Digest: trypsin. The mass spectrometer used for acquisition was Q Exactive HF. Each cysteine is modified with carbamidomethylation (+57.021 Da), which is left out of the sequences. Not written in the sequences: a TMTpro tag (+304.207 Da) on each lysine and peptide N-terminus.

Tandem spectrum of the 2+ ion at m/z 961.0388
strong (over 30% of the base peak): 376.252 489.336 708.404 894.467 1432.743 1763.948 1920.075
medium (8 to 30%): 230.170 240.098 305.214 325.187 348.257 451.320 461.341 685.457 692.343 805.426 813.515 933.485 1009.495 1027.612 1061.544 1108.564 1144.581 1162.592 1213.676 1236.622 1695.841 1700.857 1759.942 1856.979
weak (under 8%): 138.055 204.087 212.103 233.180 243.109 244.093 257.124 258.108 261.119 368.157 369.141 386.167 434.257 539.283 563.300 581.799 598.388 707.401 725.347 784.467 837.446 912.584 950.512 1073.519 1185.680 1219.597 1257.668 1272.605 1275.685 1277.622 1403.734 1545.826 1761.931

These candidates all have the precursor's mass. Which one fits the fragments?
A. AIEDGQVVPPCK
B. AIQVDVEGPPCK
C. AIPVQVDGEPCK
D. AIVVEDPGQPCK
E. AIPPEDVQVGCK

AIPVQVDGEPCK, candidate C. Matched ions (b and y): 7 for A, 7 for B, 16 for C, 7 for D and 5 for E.

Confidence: 99%
Explained peaks: y1 451.320, y3 708.404, y4 837.446, y5 894.467, y6 1009.495, y7 1108.564, y8 1236.622, y10 1432.743, y11 1545.826, b1 376.252, b2 489.336, b4 685.457, b5 813.515, b6 912.584, b7 1027.612, b9 1213.676, y8-NH3 1219.597, a1 348.257, a2 461.341, a9 1185.680, PVQ internal 325.187, PVQVD internal 539.283, intact tag 305.214